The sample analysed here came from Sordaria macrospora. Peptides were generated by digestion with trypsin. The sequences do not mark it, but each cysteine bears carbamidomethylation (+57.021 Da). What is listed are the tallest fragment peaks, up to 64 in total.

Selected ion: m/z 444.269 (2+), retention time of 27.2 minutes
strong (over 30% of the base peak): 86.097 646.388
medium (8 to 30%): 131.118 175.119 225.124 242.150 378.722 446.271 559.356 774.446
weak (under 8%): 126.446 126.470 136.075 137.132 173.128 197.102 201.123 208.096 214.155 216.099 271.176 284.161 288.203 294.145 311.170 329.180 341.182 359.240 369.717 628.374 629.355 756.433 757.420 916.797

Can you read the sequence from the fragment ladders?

From precursor m/z 444.269 and charge 2+, the neutral mass comes to 886.523 Da.

y ions read from the C-terminal end; the starting point is water plus a proton (19.018):
y1 175.119: +156.101 = R
y2 288.203: +113.084 = L/I
y3 359.240: +71.037 = A
y4 446.271: +87.031 = S
y5 559.356: +113.085 = L/I
y6 646.388: +87.032 = S
y7 774.446: +128.058 = Q
From the last y ion to the whole peptide (MH+): 113.08 = L/I

b ions, from the N-terminus, starting at a proton (1.007):
b2 242.150: +241.143 = a gap that could be L/I + Q
b3 329.180: +87.030 = S

Assigned peptide IQSISALR, theoretical mass 886.524 Da. The ladders do not distinguish L from I.

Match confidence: very strong, 99%
Peaks accounted for:
mz,ion
175.119,y1
288.203,y2
359.240,y3
446.271,y4
559.356,y5
646.388,y6
774.446,y7
242.150,b2
329.180,b3
271.176,y2-NH3
628.374,y6-H2O
629.355,y6-NH3
756.433,y7-H2O
757.420,y7-NH3
378.722,y7-H2O(2+)
225.124,b2-NH3
311.170,b3-H2O
214.155,a2
173.128,SI-CO internal
201.123,SI internal
216.099,QS internal
86.097,Imm-L/I